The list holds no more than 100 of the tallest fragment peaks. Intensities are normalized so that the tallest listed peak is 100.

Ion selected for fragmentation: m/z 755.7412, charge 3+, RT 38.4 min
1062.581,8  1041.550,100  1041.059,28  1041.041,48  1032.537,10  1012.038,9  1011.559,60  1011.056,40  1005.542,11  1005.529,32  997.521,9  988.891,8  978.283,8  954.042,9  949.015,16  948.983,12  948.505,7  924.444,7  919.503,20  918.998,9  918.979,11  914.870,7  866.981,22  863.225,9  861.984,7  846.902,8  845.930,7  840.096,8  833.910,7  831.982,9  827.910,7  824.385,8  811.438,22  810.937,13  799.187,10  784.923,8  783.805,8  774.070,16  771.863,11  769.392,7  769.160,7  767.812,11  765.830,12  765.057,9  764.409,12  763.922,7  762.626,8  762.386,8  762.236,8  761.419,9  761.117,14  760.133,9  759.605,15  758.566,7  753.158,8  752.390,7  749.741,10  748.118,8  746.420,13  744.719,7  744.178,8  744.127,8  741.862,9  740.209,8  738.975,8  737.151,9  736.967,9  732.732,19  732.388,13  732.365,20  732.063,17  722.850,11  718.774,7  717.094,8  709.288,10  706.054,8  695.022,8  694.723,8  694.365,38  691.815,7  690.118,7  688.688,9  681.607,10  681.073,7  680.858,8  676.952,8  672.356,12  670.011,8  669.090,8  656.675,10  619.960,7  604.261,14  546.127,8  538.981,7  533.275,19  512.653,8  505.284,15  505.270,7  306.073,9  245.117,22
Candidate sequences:
1. ALANYILFKGKWKQPFDPE (confidence 90%)
Molecular formula: C110H161N25O27
Monoisotopic mass: 2264.1994 Da
Mass error: +1.1 ppm
Source protein: Alpha-1-antitrypsin 1-4 (Serpina1d, Q00897)
Taxon: Mus musculus
Precursor neutral mass: 2264.202 Da
Residues whose order the peaks leave open: I6-Q14, P15-D17, P18-E19
Fragment matches: y17^2+ isotope (1041.55), b17^2+ isotope (1011.56), y17^2+ (1041.04), b17^2+ (1011.06), y17^3+ (694.37), y16^2+ (1005.53), y14^2+ (866.98), y2 (245.12), b5 (533.28), y18^3+ (732.06), y15^2+ isotope (949.02), y5 (604.26), precursor-H2O^3+ (749.74), y17-NH3^2+ (1032.54), y15^2+ (948.51)

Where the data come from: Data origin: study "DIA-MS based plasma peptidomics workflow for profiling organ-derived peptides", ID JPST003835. Species sampled: Mus musculus. Experimental condition: material: liver; extract: endogenous peptide extract. The peptides went into the measurement without being digested by a protease. The data come from timsTOF HT.